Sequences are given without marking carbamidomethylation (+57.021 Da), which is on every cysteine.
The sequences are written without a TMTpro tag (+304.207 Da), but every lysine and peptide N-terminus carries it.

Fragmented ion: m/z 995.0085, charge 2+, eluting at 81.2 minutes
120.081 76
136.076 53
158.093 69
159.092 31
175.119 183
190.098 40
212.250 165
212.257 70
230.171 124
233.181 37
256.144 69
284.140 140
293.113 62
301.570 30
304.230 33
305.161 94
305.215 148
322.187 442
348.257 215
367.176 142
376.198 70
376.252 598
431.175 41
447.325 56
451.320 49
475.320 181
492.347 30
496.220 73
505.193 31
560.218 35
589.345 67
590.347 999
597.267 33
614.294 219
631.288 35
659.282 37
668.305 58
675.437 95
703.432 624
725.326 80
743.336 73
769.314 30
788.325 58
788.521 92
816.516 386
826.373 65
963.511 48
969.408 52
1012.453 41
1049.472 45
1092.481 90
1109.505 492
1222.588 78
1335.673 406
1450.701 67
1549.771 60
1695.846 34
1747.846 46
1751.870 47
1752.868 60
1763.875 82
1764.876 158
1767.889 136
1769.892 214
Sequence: AVDLIPWM(+15.99)EYEFR - 98%
Chemical formula: C87[13C]7H138N18[15N]2O25S | Monoisotopic mass: 1988.0038 Da | Intensity explained: 74% | Cleavages seen: 9 of 12 | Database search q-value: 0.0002 | Taxon: Rattus norvegicus | Neutral mass: 1988.002 Da | Residues the ladder does not order: P6-M8, Y10-E11
Marked peaks:
120.081 76 Imm-F
136.076 53 Imm-Y
158.093 69 y1-NH3
159.092 31 Imm-W
175.119 183 y1
190.098 40 unassigned
212.250 165 unassigned
212.257 70 unassigned
230.171 124 unassigned
233.181 37 unassigned
256.144 69 int PW-CO
284.140 140 int PW
293.113 62 int EY
301.570 30 unassigned
304.230 33 unassigned
305.161 94 y2-NH3
305.215 148 tag ion
322.187 442 y2
348.257 215 a1
367.176 142 unassigned
376.198 70 unassigned
376.252 598 b1
431.175 41 int PWM(+15.99)
447.325 56 a2
451.320 49 unassigned
475.320 181 b2
492.347 30 unassigned
496.220 73 unassigned
505.193 31 unassigned
560.218 35 int PWM(+15.99)E
589.345 67 unassigned
590.347 999 b3
597.267 33 y4-NH3
614.294 219 y4
631.288 35 unassigned
659.282 37 unassigned
668.305 58 unassigned
675.437 95 a4
703.432 624 b4
725.326 80 y5-H2O
743.336 73 y5
769.314 30 unassigned
788.325 58 unassigned
788.521 92 a5
816.516 386 b5
826.373 65 y6-CH4SO
963.511 48 unassigned
969.408 52 unassigned
1012.453 41 y7-CH4SO
1049.472 45 unassigned
1092.481 90 unassigned
1109.505 492 y8-CH4SO
1222.588 78 y9-CH4SO
1335.673 406 y10-CH4SO
1450.701 67 y11-CH4SO
1549.771 60 y12-CH4SO
1695.846 34 unassigned
1747.846 46 unassigned
1751.870 47 unassigned
1752.868 60 unassigned
1763.875 82 unassigned
1764.876 158 unassigned
1767.889 136 unassigned
1769.892 214 unassigned

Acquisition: Sample species: Rattus norvegicus. Sample conditions: material: whole brain. The protease used was trypsin. Spectra were recorded on Orbitrap Fusion using HCD fragmentation.